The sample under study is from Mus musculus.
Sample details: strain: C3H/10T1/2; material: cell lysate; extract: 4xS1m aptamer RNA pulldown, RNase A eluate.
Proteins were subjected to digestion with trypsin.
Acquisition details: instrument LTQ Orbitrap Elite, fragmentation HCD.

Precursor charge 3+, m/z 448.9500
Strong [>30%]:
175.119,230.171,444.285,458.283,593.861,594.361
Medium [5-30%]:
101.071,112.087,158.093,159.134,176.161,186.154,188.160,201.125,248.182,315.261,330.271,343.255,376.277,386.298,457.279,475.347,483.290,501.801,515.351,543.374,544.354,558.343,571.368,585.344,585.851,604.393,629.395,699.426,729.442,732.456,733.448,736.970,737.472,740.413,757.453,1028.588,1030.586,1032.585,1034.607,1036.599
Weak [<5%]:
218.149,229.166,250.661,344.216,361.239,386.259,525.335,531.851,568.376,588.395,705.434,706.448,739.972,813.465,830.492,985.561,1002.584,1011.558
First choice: (tmt)-LDIQNK(tmt)R
How sure: firm
Modifications: a TMT 6/10/11-plex tag on the N-terminus and a TMT 6/10/11-plex tag on K6; Matched intensity: 52%; Protein: Transcriptional regulator protein Pur-beta (Purb, O35295); Location: 51-57; Precursor neutral mass: 1343.828 Da
Fragment matches:
mz,ion
101.071,imm(Q)
112.087,imm(R-17)
158.093,y_1-17
175.119,y_1
230.171,tag ion
315.261,a_1
343.255,b_1
444.285,y_5^2+
458.283,b_2
501.801,y_6^2+
515.351,y_2-17
543.374,a_3
571.368,b_3
629.395,y_3-17
699.426,b_4
757.453,y_4-17
813.465,b_5
985.561,y_6-17
1002.584,y_6